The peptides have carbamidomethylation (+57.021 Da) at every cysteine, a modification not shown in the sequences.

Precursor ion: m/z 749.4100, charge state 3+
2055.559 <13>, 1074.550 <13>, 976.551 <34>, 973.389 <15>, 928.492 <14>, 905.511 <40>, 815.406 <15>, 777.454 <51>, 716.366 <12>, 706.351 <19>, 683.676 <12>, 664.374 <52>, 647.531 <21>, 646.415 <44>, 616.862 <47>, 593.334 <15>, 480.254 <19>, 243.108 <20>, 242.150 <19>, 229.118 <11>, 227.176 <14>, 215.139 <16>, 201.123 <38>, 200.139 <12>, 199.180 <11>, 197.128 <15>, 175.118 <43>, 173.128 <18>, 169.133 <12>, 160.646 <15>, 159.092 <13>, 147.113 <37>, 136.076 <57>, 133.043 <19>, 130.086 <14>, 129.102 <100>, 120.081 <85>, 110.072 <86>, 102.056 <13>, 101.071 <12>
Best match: DLKESLEIVNQAQLALSFAR picked at isotope +1
Conf.: 75%
Next best: DLKESLEIVN(deam)QAQLALSFAR [10%]; DLKESLEIVNQ(deam)AQLALSFAR [5%]
Protein's organism: Homo sapiens; Observed mass: 2245.208 Da (M+1 peak)
Fragment ions, taking the likeliest candidate:
120.08  imm. F
664.37  y(6)
777.45  y(7)
175.12  y(1)
905.51  y(8)
201.12  a(2)
976.55  y(9)
480.25  y(4)
815.41  b(7)
593.33  y(5)
928.49  b(8)
102.06  imm. E
101.07  imm. Q
229.12  b(2)

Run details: organism=Homo sapiens. The sample: material: ejaculated spermatozoa. The sample was digested using trypsin. Method used for fragmentation: HCD.